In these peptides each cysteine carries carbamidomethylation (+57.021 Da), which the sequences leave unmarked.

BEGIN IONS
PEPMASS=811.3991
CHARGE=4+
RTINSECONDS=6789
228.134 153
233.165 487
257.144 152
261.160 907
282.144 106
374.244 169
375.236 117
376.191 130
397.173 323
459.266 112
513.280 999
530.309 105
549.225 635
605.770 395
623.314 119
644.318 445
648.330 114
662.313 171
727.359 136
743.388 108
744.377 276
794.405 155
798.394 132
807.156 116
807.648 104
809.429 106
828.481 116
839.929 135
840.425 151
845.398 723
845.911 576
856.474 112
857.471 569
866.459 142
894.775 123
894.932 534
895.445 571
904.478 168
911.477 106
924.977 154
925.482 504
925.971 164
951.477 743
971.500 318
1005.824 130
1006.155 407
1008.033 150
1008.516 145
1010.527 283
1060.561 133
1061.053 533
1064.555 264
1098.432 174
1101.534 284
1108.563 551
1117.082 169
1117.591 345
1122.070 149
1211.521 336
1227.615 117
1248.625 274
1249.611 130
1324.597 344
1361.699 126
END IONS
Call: QVADFCAAHDLILVSDEIHHDLVMPGSPR, probability 0.99
Error: +0.8 ppm; Cleavages seen: 16 of 28; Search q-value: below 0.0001; Observed mass: 3241.567 Da
Peak assignments:
y5 513.280
y5^2 257.144
y6 644.318
y7 743.388
y8 856.474
y9 971.500
y10 1108.563
y11^2 623.314
y13^2 744.377
y15^2 845.398
y16^2 894.932
y17^2 951.477
y18^2 1008.033
y19^2 1064.555
y20^2 1122.070
y24^3 894.775
y27^3 1005.824
b2 228.134
y11-H2O 1227.615
b3-NH3 282.144
b4-NH3 397.173
b10-NH3 1098.432
b10-H2O^2 549.225
b11-NH3 1211.521
b11-H2O^2 605.770
b12-NH3 1324.597
b12-H2O^2 662.313
y27^3 isotope 1006.155

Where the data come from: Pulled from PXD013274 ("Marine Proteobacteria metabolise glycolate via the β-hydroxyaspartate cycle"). Sampled organism(s): Paracoccus denitrificans PD1222. Recorded for this sample: strain: PD1222; material: cells; time: mid-exponential phase; extract: SDS lysate, tryptic peptides (SP3). Proteolysis was carried out with trypsin. Recorded on Q Exactive.